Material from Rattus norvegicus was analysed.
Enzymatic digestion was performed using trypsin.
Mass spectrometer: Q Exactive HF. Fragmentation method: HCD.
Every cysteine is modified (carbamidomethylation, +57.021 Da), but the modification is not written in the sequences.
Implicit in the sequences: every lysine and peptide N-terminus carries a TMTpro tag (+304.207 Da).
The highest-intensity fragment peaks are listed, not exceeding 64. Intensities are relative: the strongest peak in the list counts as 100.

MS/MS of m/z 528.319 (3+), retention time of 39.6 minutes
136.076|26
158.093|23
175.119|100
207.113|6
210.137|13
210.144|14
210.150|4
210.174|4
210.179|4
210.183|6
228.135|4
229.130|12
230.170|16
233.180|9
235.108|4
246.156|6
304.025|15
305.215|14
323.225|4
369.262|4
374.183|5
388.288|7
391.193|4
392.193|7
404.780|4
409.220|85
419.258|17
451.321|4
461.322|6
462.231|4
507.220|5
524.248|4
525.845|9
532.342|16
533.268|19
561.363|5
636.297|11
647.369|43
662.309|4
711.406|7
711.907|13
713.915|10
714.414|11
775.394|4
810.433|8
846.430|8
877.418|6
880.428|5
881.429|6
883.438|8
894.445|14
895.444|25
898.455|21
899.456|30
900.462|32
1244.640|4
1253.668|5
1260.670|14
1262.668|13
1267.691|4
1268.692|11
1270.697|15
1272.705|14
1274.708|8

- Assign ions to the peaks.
  175.119,y1 +R
391.193,y3 +SE
462.231,y4 +A
533.268,y5 +A
662.309,y6 +E
775.394,y7 +L
846.430,y8 +A
369.262,b1^2 +K
404.780,b2^2 +A
461.322,b3^2 +L
525.845,b4^2 +E
561.363,b5^2 +A
158.093,y1-17
305.215,whole tag

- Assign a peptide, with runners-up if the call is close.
  KALEAASER
Chance of being right: 99%